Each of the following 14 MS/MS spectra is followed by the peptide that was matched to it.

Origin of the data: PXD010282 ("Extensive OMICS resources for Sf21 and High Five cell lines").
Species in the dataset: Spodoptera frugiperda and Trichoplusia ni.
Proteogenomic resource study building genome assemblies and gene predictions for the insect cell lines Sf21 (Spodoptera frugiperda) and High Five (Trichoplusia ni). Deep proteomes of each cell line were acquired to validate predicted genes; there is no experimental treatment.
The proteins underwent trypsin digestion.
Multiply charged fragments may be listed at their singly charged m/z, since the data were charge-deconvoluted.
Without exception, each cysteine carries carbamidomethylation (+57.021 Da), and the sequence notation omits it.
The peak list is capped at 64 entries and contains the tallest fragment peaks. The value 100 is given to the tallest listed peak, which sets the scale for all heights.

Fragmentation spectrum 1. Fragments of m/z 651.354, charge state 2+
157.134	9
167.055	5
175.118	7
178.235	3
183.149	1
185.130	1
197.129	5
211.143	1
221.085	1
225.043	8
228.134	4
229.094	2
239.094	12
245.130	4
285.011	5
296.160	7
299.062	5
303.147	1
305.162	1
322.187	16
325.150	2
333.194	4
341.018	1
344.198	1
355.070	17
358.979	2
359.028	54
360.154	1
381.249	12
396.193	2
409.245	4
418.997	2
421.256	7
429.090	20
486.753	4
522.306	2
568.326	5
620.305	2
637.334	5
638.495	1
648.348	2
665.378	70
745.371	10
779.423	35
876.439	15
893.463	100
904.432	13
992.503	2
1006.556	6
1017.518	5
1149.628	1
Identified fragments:
175.118 → y1
322.187 → y2
421.256 → y3
568.326 → y4
665.378 → y5
333.194 → y5^2+
779.423 → y6
893.463 → y7
1006.556 → y8
296.160 → b3
409.245 → b4
637.334 → b6
305.162 → y2-NH3
648.348 → y5-NH3
876.439 → y7-NH3
620.305 → b6-NH3
197.129 → a2
381.249 → a4
157.134 → IA-CO internal
185.130 → IA internal
228.134 → IN internal
229.094 → NN internal
245.130 → PF internal
344.198 → PFV internal
Proposed peptide: [-17.0265]-QIAINNPFVFR
Conf.: 99%
Theoretical neutral mass: 1300.6928 Da | Intensity explained: 64% | Bond coverage: 8 of 10 | Observed mass: 1300.693 Da

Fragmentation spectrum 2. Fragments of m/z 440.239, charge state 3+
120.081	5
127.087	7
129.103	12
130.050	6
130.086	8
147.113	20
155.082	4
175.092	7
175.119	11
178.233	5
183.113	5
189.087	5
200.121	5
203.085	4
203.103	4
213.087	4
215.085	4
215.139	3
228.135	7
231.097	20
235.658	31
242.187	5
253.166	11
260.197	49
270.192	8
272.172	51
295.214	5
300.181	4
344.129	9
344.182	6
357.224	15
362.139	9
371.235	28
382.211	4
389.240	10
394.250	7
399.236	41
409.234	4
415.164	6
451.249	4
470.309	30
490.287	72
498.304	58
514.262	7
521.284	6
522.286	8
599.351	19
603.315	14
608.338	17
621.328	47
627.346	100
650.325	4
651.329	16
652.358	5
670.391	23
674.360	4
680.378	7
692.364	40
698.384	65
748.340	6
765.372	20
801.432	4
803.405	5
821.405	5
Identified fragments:
147.113 → y1
260.197 → y2
389.240 → y3
490.287 → y4
621.328 → y5
692.364 → y6
821.405 → y7
603.315 → y10^2+
270.192 → b2
399.236 → b3
200.121 → b3^2+
498.304 → b4
627.346 → b5
698.384 → b6
129.103 → y1-H2O
130.086 → y1-NH3
242.187 → y2-H2O
674.360 → y6-H2O
803.405 → y7-H2O
253.166 → b2-NH3
127.087 → b2-NH3^2+
382.211 → b3-NH3
680.378 → b6-H2O
470.309 → a4
599.351 → a5
670.391 → a6
175.092 → AM-CO internal
203.085 → AM internal
203.103 → TE-CO internal
213.087 → TE-H2O internal
231.097 → TE internal
344.129 → MTE-H2O internal
344.182 → TEL internal
362.139 → MTE internal
514.262 → REVE internal
Proposed peptide: IREVEAMTELK
Conf.: 99%
Theoretical neutral mass: 1317.6962 Da | Intensity explained: 71% | Bond coverage: 10 of 10 | Observed mass: 1317.695 Da

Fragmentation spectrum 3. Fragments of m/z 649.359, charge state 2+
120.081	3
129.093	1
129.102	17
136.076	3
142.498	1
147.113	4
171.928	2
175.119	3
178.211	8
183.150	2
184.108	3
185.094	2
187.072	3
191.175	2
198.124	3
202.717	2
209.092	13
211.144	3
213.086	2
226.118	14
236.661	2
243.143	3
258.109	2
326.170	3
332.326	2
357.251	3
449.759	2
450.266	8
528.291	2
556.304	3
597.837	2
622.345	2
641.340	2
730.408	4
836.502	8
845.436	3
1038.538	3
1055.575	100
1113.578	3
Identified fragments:
175.119 → y1
730.408 → y6
845.436 → y7
1055.575 → y9
528.291 → y9^2+
243.143 → b2
1038.538 → y9-NH3
226.118 → b2-NH3
183.150 → PL-CO internal
211.144 → PL internal
326.170 → PLD internal
Proposed peptide: NKPLDLEALER
Conf.: 90%
Theoretical neutral mass: 1296.7038 Da | Intensity explained: 56% | Bond coverage: 4 of 10 | Observed mass: 1296.703 Da

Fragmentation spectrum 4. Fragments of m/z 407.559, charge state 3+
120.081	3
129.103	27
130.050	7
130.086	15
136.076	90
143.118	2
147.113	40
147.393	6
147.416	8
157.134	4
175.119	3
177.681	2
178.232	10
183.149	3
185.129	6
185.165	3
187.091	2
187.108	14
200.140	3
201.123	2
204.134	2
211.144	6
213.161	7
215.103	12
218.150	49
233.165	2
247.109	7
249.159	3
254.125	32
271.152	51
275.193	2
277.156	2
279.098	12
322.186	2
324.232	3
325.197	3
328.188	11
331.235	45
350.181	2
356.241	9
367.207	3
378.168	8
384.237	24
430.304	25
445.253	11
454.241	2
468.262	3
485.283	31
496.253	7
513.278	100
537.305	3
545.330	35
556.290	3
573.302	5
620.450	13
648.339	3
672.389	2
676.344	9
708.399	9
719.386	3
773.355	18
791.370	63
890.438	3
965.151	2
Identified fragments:
147.113 → y1
218.150 → y2
331.235 → y3
430.304 → y4
545.330 → y5
708.399 → y6
271.152 → b2
384.237 → b3
513.278 → b4
676.344 → b5
791.370 → b6
890.438 → b7
129.103 → y1-H2O
130.086 → y1-NH3
200.140 → y2-H2O
201.123 → y2-NH3
254.125 → b2-NH3
367.207 → b3-NH3
496.253 → b4-NH3
773.355 → b6-H2O
356.241 → a3
485.283 → a4
157.134 → LA-CO internal
185.129 → LA internal
185.165 → VL-CO internal
187.108 → DV-CO internal
213.161 → VL internal
215.103 → DV internal
279.098 → YD internal
328.188 → DVL internal
378.168 → YDV internal
136.076 → Imm-Y
Proposed peptide: NRIEYDVLAK
Conf.: 99%
Theoretical neutral mass: 1219.6561 Da | Intensity explained: 86% | Bond coverage: 8 of 9 | Observed mass: 1219.655 Da

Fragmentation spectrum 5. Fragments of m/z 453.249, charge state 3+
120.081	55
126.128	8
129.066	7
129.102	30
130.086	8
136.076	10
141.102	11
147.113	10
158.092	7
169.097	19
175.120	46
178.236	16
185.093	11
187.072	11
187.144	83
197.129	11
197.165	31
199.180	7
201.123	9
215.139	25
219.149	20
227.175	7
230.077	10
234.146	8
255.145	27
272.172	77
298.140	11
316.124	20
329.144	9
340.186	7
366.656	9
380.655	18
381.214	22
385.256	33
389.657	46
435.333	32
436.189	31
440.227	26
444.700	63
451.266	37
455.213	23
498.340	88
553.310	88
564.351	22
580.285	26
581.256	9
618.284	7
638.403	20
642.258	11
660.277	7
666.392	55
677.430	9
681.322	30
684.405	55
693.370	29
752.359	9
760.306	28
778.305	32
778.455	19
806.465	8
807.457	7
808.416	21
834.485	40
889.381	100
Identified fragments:
175.120 → y1
272.172 → y2
385.256 → y3
498.340 → y4
684.405 → y6
215.139 → b2
158.092 → y1-NH3
255.145 → y2-NH3
666.392 → y6-H2O
197.129 → b2-H2O
187.144 → a2
Proposed peptide: TITTEQGELLPR
Conf.: 99%
Theoretical neutral mass: 1356.7249 Da | Intensity explained: 30% | Bond coverage: 6 of 11 | Observed mass: 1356.725 Da

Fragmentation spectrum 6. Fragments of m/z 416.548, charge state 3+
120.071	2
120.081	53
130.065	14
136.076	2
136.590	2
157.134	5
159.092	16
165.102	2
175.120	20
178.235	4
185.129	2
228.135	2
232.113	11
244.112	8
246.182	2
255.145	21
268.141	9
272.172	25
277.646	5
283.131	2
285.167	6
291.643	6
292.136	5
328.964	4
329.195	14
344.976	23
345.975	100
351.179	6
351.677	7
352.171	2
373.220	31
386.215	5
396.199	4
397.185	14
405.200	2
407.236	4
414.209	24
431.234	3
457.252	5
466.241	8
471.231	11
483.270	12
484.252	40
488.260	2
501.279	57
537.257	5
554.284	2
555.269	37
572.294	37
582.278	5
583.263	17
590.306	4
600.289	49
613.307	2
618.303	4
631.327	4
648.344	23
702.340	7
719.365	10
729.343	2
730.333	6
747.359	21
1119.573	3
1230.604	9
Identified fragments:
175.120 → y1
272.172 → y2
136.590 → y2^2+
373.220 → y3
501.279 → y4
648.344 → y5
1119.573 → y8
285.167 → b2
414.209 → b3
600.289 → b4
747.359 → b5
537.257 → b8^2+
255.145 → y2-NH3
483.270 → y4-H2O
484.252 → y4-NH3
268.141 → b2-NH3
396.199 → b3-H2O
397.185 → b3-NH3
582.278 → b4-H2O
583.263 → b4-NH3
291.643 → b4-H2O^2+
292.136 → b4-NH3^2+
729.343 → b5-H2O
730.333 → b5-NH3
386.215 → a3
572.294 → a4
719.365 → a5
120.081 → Imm-F
159.092 → Imm-W
Proposed peptide: QREWFQTPR
Conf.: 99%
Theoretical neutral mass: 1246.6207 Da | Intensity explained: 62% | Bond coverage: 8 of 8 | Observed mass: 1246.622 Da

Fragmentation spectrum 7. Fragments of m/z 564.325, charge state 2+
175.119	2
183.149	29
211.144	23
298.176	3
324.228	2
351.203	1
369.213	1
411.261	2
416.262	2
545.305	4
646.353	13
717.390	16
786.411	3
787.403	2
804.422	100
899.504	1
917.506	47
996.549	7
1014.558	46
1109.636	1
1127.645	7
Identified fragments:
175.119 → y1
416.262 → y3
545.305 → y4
646.353 → y5
717.390 → y6
804.422 → y7
917.506 → y8
1014.558 → y9
211.144 → b2
324.228 → b3
411.261 → b4
786.411 → y7-H2O
787.403 → y7-NH3
899.504 → y8-H2O
996.549 → y9-H2O
183.149 → a2
1127.645 → precursor
298.176 → PIS internal
369.213 → PISA internal
Proposed peptide: LPISATEQLR
Conf.: 99%
Theoretical neutral mass: 1126.6346 Da | Intensity explained: 99% | Bond coverage: 8 of 9 | Observed mass: 1126.635 Da

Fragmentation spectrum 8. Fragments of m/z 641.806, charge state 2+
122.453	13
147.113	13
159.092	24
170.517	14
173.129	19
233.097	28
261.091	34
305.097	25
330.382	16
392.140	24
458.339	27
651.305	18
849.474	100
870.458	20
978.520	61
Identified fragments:
147.113 → y1
458.339 → y4
849.474 → y7
978.520 → y8
305.097 → b2
233.097 → ME-CO internal
261.091 → ME internal
Proposed peptide: [+42.0106]-MMEFDEIVVK
Conf.: 90%
Theoretical neutral mass: 1281.5985 Da | Intensity explained: 66% | Bond coverage: 4 of 9 | Observed mass: 1281.597 Da

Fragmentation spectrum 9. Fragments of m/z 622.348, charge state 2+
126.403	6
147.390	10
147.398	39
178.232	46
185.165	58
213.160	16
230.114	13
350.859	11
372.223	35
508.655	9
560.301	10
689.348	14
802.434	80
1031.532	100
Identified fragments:
372.223 → y3
560.301 → y5
689.348 → y6
802.434 → y7
1031.532 → y9
213.160 → b2
185.165 → a2
230.114 → TQ internal
Proposed peptide: IVTQLETSPQK
Conf.: 99%
Theoretical neutral mass: 1242.6820 Da | Intensity explained: 73% | Bond coverage: 5 of 10 | Observed mass: 1242.681 Da

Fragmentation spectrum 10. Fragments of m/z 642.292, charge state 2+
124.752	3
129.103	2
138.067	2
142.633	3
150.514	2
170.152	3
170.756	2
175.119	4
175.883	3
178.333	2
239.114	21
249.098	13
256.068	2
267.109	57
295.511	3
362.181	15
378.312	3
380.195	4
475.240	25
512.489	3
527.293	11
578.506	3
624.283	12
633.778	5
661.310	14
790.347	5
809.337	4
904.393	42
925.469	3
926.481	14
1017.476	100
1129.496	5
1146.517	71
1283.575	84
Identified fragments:
175.119 → y1
475.240 → y3
661.310 → y5
790.347 → y6
904.393 → y7
1017.476 → y8
1146.517 → y9
267.109 → b2
380.195 → b3
809.337 → b7
1129.496 → y9-NH3
249.098 → b2-H2O
362.181 → b3-H2O
239.114 → a2
633.778 → precursor-NH3^2+
1283.575 → precursor
Proposed peptide: HELNEADWNR
Conf.: 99%
Theoretical neutral mass: 1282.5691 Da | Intensity explained: 86% | Bond coverage: 7 of 9 | Observed mass: 1282.569 Da

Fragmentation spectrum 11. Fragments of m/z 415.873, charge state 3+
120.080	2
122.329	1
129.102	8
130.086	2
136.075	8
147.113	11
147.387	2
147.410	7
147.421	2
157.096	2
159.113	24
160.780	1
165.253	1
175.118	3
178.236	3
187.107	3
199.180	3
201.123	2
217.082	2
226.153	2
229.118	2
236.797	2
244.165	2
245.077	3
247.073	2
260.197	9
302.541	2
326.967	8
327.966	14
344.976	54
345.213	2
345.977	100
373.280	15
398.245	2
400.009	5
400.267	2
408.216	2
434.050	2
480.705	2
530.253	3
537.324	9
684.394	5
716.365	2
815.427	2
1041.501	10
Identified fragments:
147.113 → y1
244.165 → y2
400.267 → y3
537.324 → y4
684.394 → y5
815.427 → y6
408.216 → y6^2+
530.253 → y8^2+
187.107 → b2
129.102 → y1-H2O
130.086 → y1-NH3
226.153 → y2-H2O
1041.501 → y8-H2O
159.113 → a2
120.080 → Imm-F
Proposed peptide: SVEDMFHRPK
Conf.: 99%
Theoretical neutral mass: 1244.5972 Da | Intensity explained: 25% | Bond coverage: 7 of 9 | Observed mass: 1244.597 Da

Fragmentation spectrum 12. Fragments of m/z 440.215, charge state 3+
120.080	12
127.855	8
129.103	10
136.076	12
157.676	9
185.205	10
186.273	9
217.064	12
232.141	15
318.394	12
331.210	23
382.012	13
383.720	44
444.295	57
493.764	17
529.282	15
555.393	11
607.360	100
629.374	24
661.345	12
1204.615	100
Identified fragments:
232.141 → y2
331.210 → y3
444.295 → y4
607.360 → y5
493.764 → y9^2+
529.282 → y10^2+
136.076 → Imm-Y
Proposed peptide: M[+15.9949]NAGANHYIVGR
Conf.: 99%
Theoretical neutral mass: 1317.6248 Da | Intensity explained: 45% | Bond coverage: 6 of 11 | Observed mass: 1317.623 Da

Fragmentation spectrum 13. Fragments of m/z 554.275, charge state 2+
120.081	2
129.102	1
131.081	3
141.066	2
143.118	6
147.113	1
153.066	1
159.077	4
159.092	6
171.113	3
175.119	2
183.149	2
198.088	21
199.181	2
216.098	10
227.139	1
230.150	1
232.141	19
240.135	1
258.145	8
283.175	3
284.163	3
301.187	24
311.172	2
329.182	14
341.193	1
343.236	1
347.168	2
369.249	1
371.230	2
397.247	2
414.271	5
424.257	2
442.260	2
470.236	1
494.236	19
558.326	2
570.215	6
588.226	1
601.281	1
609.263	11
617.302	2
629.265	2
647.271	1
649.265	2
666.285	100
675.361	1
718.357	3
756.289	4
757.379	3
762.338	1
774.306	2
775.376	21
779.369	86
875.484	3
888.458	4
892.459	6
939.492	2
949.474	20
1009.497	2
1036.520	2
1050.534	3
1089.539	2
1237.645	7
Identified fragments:
175.119 → y1
232.141 → y2
347.168 → y3
494.236 → y4
609.263 → y5
666.285 → y6
779.369 → y7
892.459 → y8
949.474 → y9
159.077 → b2
216.098 → b3
329.182 → b4
649.265 → y6-NH3
762.338 → y7-NH3
141.066 → b2-H2O
198.088 → b3-H2O
311.172 → b4-H2O
424.257 → b5-H2O
131.081 → a2
301.187 → a4
143.118 → GL-CO internal
171.113 → GL internal
240.135 → SGL-H2O internal
258.145 → SGL internal
371.230 → SGLL internal
120.081 → Imm-F
Proposed peptide: ASGLLGDFDGR
Conf.: 99%
Theoretical neutral mass: 1106.5356 Da | Intensity explained: 77% | Bond coverage: 9 of 10 | Observed mass: 1106.535 Da

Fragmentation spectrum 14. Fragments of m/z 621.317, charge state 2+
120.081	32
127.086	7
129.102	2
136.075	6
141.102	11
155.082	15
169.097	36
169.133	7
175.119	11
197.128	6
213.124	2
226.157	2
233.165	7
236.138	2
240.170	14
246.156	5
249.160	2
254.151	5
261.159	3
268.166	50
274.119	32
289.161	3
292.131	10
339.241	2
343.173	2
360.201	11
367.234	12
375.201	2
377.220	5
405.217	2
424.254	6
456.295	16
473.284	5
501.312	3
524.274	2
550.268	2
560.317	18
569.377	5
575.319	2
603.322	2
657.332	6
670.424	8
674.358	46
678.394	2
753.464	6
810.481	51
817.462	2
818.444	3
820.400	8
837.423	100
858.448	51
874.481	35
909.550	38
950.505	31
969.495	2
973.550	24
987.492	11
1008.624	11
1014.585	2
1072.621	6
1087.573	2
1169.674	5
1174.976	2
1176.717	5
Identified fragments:
175.119 → y1
289.161 → y2
360.201 → y3
473.284 → y4
560.317 → y5
674.358 → y6
837.423 → y7
950.505 → y8
292.131 → b3
405.217 → b4
343.173 → y3-NH3
657.332 → y6-NH3
820.400 → y7-NH3
274.119 → b3-H2O
550.268 → b5-H2O
377.220 → a4
120.081 → Imm-F
136.075 → Imm-Y
Proposed peptide: GSFLYNSIANR
Conf.: 99%
Theoretical neutral mass: 1240.6200 Da | Intensity explained: 40% | Bond coverage: 8 of 10 | Observed mass: 1240.619 Da